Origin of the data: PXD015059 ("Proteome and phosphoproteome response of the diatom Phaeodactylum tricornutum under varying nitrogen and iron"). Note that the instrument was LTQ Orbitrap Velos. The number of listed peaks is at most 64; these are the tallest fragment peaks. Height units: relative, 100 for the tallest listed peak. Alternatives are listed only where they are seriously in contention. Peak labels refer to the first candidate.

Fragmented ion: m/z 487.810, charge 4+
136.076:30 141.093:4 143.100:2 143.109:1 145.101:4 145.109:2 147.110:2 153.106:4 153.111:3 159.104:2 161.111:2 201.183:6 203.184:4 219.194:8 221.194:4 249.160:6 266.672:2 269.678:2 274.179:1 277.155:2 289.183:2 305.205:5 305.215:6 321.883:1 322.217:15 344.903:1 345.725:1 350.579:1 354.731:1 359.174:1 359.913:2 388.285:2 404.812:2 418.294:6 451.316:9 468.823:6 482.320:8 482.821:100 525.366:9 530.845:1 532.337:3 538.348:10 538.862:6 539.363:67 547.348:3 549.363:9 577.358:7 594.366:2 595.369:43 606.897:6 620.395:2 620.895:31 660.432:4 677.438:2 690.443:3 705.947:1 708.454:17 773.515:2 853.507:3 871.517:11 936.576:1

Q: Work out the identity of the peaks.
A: 136.076: imm Y | 249.160: int(IY-CO) | 269.678: y2²⁺ | 277.155: int(IY) | 289.183: y3-H2O²⁺ | 305.215: whole tag | 345.725: y4-H2O²⁺ | 354.731: y4²⁺ | 418.294: b1 | 451.316: y1 | 482.821: b3²⁺ | 530.845: b4-NH3²⁺ | 532.337: b2 | 538.348: y2 | 539.363: b4²⁺ | 547.348: int(NK[+304.2054]) | 577.358: y3-H2O | 595.369: y3 | 620.895: b5²⁺ | 660.432: int(NK[+304.2054]I) | 677.438: b6²⁺ | 690.443: y4-H2O | 705.947: b7²⁺ | 708.454: y4 | 853.507: y5-H2O | 871.517: y5

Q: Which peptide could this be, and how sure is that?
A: [+304.2054]-INK[+304.2054]IYIGSK[+304.2054], almost certain

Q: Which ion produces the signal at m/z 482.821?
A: Identity of m/z 482.821: b3²⁺ - the first 3 residues (INK), charge 2+.

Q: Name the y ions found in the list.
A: y1, y2, y3, y4 and y5.

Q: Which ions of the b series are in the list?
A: b1, b2, b3, b4, b5, b6 and b7.